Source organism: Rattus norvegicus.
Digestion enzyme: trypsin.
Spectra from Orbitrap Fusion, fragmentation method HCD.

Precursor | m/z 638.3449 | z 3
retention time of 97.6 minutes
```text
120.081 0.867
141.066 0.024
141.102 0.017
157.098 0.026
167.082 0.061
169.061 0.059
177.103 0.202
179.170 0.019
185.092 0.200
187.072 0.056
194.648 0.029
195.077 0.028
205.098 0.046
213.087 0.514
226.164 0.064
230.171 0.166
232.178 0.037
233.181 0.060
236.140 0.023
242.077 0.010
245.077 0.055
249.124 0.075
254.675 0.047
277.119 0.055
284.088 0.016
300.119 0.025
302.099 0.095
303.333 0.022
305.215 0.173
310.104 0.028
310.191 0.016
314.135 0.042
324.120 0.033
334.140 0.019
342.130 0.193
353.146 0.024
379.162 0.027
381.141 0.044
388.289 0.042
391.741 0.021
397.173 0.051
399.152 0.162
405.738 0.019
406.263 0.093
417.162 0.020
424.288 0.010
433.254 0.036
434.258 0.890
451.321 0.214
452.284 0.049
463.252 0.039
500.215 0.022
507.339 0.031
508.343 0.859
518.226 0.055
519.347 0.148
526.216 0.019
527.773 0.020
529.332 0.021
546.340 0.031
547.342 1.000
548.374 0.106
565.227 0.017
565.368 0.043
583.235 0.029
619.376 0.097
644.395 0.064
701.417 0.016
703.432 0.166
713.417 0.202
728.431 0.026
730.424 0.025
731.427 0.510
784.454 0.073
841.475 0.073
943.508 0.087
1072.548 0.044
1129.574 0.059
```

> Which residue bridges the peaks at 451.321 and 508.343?
That is a gap of 57.022, so it matches glycine (G) (residue mass 57.021).

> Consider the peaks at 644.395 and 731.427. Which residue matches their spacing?
The gap comes to 87.032. The residue that fits is serine (S), residue mass 87.032.

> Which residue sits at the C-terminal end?
Lysine (K).

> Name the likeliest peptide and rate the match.
  (tmtpro)-ELPSPDEGFEGK(tmtpro) | 99%

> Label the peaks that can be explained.
451.321 = y1, 226.164 = y1^2, 508.343 = y2, 254.675 = y2^2, 784.454 = y4, 841.475 = y5, 434.258 = b1, 547.342 = b2, 644.395 = b3, 731.427 = b4, 943.508 = b6, 1072.548 = b7, 1129.574 = b8, 619.376 = y3-H2O, 310.191 = y3-H2O^2, 529.332 = b2-H2O, 713.417 = b4-H2O, 406.263 = a1, 519.347 = a2, 703.432 = a4, 157.098 = int(PS-CO), 167.082 = int(PS-H2O), 169.061 = int(EG-H2O), 177.103 = int(GF-CO), 185.092 = int(PS), 187.072 = int(EG), 205.098 = int(GF), 213.087 = int(PD), 245.077 = int(DE), 249.124 = int(FE-CO), 277.119 = int(FE), 284.088 = int(DEG-H2O), 300.119 = int(SPD), 302.099 = int(DEG), 324.120 = int(PDE-H2O), 334.140 = int(EGF), 342.130 = int(PDE), 397.173 = int(PSPD), 399.152 = int(PDEG), 526.216 = int(PSPDE), 583.235 = int(PSPDEG), 120.081 = imm. F, 305.215 = cleaved tag

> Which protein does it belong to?
Glutamate carboxypeptidase 2 (Folh1, P70627), residues 482 to 493.